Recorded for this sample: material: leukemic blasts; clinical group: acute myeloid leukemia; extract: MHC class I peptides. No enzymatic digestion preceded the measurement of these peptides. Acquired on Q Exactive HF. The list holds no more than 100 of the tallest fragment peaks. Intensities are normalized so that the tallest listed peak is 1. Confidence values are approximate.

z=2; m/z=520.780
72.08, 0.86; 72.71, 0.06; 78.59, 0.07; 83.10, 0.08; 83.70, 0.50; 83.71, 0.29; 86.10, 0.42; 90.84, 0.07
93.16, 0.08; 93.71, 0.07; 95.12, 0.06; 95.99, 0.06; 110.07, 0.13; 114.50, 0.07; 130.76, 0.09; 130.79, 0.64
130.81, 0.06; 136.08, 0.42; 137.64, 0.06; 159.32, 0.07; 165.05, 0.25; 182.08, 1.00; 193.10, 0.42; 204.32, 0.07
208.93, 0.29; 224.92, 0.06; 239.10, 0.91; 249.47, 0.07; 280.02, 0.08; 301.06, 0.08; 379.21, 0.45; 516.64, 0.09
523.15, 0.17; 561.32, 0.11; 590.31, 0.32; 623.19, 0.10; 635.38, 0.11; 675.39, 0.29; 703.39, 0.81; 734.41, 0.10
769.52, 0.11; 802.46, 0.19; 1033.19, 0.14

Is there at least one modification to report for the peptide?
None.

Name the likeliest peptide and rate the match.
LQHPNIVGY, probability 0.99

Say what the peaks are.
V immonium 72.08; L/I immonium 86.10; H immonium 110.07; Y immonium 136.08; y(1) 182.08; y(2) 239.10; b(3) 379.21; b(5) 590.31; a(6) 675.39; b(6) 703.39; b(7) 802.46

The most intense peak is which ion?
You are looking at y(1) at m/z 182.08, which corresponds to the last residue (Y), charge 1+.

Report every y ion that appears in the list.
y1 and y2.

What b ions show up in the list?
b3, b5, b6 and b7.

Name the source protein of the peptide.
Eukaryotic translation initiation factor 2-alpha kinase 1 (EIF2AK1, Q9BQI3), residues 221 to 229.